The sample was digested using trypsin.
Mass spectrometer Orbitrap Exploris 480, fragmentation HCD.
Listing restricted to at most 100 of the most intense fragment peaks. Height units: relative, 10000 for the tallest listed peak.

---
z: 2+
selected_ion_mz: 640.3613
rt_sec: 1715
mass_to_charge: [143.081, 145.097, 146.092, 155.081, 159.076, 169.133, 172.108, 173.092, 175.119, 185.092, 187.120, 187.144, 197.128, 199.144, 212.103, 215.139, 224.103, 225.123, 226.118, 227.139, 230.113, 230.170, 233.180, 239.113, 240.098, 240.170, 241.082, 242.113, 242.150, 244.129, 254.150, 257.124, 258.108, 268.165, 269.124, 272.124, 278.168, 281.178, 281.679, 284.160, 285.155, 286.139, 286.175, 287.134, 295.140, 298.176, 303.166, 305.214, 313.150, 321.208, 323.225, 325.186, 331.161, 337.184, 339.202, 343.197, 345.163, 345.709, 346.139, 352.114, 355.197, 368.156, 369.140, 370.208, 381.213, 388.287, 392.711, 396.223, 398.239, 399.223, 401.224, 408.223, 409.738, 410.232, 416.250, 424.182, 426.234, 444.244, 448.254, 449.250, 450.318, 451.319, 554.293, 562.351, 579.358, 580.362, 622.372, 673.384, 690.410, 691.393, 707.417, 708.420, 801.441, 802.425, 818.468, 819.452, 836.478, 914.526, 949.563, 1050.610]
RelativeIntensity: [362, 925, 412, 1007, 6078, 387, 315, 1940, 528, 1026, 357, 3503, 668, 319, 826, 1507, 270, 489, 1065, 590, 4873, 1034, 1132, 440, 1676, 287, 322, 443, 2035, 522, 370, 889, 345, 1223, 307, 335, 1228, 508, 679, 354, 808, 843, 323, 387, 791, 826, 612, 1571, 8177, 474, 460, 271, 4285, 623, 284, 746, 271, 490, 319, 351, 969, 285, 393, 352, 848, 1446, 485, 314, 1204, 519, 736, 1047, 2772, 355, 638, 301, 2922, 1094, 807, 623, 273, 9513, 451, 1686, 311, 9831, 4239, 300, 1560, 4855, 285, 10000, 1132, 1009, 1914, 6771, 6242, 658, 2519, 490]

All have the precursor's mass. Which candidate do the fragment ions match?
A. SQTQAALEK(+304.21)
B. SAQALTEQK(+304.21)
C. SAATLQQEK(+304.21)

C. Count the b and y ions that match: 2 for A, 4 for B and 10 for C.

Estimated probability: 0.99
Ion assignments: 708.420 is y3; 580.362 is y2; 451.319 is y1; 313.150 is b4-H2O; 819.452 is y4-NH3; 836.478 is y4; 159.076 is b2; 230.113 is b3; 691.393 is y3-NH3; 331.161 is b4; 187.144 is int(TL-CO); 426.234 is b5-H2O; 409.738 is y4-H2O++; 949.563 is y5; 242.150 is int(LQ); 173.092 is int(AT); 818.468 is y4-H2O; 562.351 is y2-H2O; 240.098 is int(QE-H2O); 305.214 is whole tag; 690.410 is y3-H2O; 215.139 is int(TL); 268.165 is int(ATL-H2O); 444.244 is b5; 226.118 is int(AAT-H2O); 155.081 is int(AT-H2O); 145.097 is int(AT-CO); 257.124 is int(QQ); 212.103 is b3-H2O; 343.197 is int(TLQ); 197.128 is int(TL-H2O); 416.250 is a5; 303.166 is a4; 244.129 is int(AAT); 1050.610 is y6; 554.293 is b6-H2O; 143.081 is int(AA); 410.232 is y4-NH3++; 370.208 is int(LQQ); 258.108 is int(QE); 286.175 is int(ATL); 325.186 is int(TLQ-H2O)